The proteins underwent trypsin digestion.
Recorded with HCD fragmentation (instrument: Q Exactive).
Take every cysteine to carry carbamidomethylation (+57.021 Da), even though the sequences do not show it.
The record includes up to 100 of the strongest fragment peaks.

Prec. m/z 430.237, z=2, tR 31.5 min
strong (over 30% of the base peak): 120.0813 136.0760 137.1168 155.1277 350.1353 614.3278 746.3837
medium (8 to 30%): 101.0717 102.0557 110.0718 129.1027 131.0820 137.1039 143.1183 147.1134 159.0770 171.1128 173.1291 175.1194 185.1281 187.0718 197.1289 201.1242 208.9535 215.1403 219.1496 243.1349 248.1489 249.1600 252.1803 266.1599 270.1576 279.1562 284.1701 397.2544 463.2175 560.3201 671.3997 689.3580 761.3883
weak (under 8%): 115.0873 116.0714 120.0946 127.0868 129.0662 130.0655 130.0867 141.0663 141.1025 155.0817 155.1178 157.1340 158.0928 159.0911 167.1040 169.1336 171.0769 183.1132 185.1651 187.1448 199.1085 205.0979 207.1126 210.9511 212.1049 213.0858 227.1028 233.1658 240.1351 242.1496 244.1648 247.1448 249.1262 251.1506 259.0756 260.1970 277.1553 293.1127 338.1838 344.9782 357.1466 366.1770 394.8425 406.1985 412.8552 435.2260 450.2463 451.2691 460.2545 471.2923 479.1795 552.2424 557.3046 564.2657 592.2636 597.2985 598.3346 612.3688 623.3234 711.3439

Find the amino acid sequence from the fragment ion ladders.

Precursor: m/z 430.237; charge: 2+; neutral mass: 858.459 Da.

y series (read from the C-terminus; start 19.018, water plus a proton):
y1 155.1277: +136.1099 = K(+8.01)
y2 284.1701: +129.0424 = E
y3 397.2544: +113.0843 = L/I
y4 560.3201: +163.0657 = Y
y5 689.3580: +129.0379 = E
y6 746.3837: +57.0257 = G
Last y ion to whole peptide (MH+): 113.08 = L/I

Reading from the N-terminal end, the b series starts at a proton (1.007):
b2 171.1128: +170.1055 = possibly A + V, or G + L/I (order not shown)
b4 463.2175: +292.1047 = possibly E + Y (order not shown)
Delta mass, final b ion to full peptide (MH+ minus water): 378.24 = residues not identified by this step

The peptide IGEYLEK[+8.0142] is the match, with a theoretical mass of 858.458 Da. Caveat: nothing in these steps tells L from I.

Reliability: 0.99
Fragment matches: y6 at 746.3837 | immonium Y at 136.0760 | y1-H2O at 137.1168 | internal GEY at 350.1353 | y1 at 155.1277 | y2 at 284.1701 | y2-H2O at 266.1599 | b2 at 171.1128 | a2 at 143.1183 | immonium E at 102.0557 | y4 at 560.3201 | y3 at 397.2544 | y5 at 689.3580 | b4 at 463.2175 | internal EYL at 406.1985 | a4 at 435.2260